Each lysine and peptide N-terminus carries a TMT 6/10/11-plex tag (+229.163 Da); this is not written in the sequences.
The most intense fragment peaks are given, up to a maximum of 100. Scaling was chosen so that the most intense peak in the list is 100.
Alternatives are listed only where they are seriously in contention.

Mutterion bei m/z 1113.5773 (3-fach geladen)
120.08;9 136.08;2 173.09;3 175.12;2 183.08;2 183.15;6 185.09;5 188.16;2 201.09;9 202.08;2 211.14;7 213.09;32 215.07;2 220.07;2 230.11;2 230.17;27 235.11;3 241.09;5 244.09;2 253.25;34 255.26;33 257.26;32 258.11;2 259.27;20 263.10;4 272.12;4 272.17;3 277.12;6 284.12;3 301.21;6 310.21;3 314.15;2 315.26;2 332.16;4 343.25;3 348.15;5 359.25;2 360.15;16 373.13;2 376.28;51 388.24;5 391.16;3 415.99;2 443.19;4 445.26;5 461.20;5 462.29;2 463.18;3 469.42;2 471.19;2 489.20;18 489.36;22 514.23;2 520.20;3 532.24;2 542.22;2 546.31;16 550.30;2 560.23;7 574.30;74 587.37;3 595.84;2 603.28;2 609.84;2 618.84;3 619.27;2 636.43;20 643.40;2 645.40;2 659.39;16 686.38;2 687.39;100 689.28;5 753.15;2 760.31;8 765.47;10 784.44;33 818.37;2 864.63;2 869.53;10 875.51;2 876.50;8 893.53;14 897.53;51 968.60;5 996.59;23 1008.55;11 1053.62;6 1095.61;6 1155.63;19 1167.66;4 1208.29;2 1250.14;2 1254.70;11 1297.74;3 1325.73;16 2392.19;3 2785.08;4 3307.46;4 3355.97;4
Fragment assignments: 376.28 y1; 489.36 y2; 636.43 y3; 765.47 y4; 893.53 y5; 1008.55 y6; 1155.63 y7; 301.21 b1; 388.24 b2; 445.26 b3; 574.30 b4; 687.39 b5; 784.44 b6; 897.53 b7; 996.59 b8; 1053.62 b9; 1167.66 b10; 1254.70 b11; 1325.73 b12; 359.25 y1-NH3; 876.50 y5-NH3; 618.84 y8-H2O^2; 546.31 a4; 659.39 a5; 869.53 a7; 968.60 a8; 173.09 int(EA-CO); 183.08 int(EA-H2O); 183.15 int(LP-CO); 185.09 int(PD-CO); 201.09 int(EA); 202.08 int(NS); 211.14 int(LP); 213.09 int(PD); 230.11 int(QE-CO); 235.11 int(DF-CO); 244.09 int(DQ); 258.11 int(QE); 263.10 int(DF); 272.12 int(AEA); 277.12 int(FE); 284.12 int(APD); 310.21 int(PLV); 348.15 int(FEA); 360.15 int(PDF); 373.13 int(DQE); 391.16 int(FDQ); 463.18 int(DFEA); 489.20 int(PDFE); 520.20 int(FDQE); 560.23 int(PDFEA); 689.28 int(PDFEAE); 120.08 Imm-F; 230.17 whole tag
Assignment: ASGELPLVGNSAPDFEAEAVFDQEFIK
Probability correct: 0.99
Other possibilities: none
Chemical formula: C146[13C]8H234N32[15N]2O48
Mass error: -0.7 ppm
Explained intensity: 76%
Backbone bonds with an ion: 19 of 26
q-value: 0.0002
Observed mass: 3337.710 Da

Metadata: Sample from Lathyrus oleraceus subsp. oleraceus. Sample conditions: material: seed protein isolate. Digestion of the proteins employed trypsin. Instrument | Q Exactive.